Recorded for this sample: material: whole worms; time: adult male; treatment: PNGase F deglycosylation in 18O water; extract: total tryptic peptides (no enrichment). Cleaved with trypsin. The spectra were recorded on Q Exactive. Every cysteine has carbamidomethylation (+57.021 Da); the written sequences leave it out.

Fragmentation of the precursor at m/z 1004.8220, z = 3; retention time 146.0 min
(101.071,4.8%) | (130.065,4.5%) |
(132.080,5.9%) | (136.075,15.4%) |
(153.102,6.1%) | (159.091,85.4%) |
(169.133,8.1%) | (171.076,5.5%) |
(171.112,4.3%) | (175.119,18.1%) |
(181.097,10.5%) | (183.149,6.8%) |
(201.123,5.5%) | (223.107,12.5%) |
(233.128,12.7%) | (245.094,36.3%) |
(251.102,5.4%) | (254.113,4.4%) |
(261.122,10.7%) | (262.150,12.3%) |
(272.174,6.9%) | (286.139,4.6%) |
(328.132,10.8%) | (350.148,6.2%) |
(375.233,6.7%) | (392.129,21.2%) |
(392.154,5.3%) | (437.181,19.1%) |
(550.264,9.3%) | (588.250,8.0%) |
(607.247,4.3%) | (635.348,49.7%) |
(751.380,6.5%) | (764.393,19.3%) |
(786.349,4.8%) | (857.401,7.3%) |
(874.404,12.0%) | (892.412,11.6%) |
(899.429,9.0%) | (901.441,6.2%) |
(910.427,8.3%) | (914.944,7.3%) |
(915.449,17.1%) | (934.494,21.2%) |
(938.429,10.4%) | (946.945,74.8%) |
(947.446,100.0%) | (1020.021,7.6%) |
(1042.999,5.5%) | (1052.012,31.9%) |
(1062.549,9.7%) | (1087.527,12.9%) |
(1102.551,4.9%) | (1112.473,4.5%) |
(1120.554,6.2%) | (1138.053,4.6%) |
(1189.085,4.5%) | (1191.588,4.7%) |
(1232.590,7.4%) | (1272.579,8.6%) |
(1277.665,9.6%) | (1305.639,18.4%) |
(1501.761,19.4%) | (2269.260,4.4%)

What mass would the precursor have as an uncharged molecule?
Evaluating 3 × (m/z − 1.00728) gives 3011.444 Da.

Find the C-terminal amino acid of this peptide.
Arginine (R)

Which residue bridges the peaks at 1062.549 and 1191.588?
The distance between the peaks is 129.039, which fits the residue mass of glutamate (E), 129.043.

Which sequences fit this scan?
SYWLSTTAPIPM(ox)M(ox)PVNEQGIEPYISR, probability 99%

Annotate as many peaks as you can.
101.071 immonium Q, 136.075 immonium Y, 159.091 immonium W, 171.112 int. GI, 175.119 y1, 201.123 int. LS, 223.107 a2, 233.128 int. PY-CO, 245.094 int. PM(ox), 251.102 b2, 261.122 int. PY, 262.150 y2, 350.148 int. YW, 375.233 y3, 392.129 int. PM(ox)M(ox), 437.181 b3, 550.264 b4, 588.250 int. PM(ox)M(ox)PV, 635.348 y5, 751.380 y13++, 764.393 y6, 892.412 b8-H2O, 910.427 b8, 914.944 y16-CH4SO++, 934.494 y8, 938.429 y16-NH3++, 946.945 y16++, 947.446 y16++ 13C, 1042.999 y18-H2O++, 1052.012 y18++, 1062.549 y9, 1087.527 y19++, 1102.551 b10-H2O, 1120.554 b10, 1138.053 y20++, 1191.588 y10, 1305.639 y11, 1501.761 y13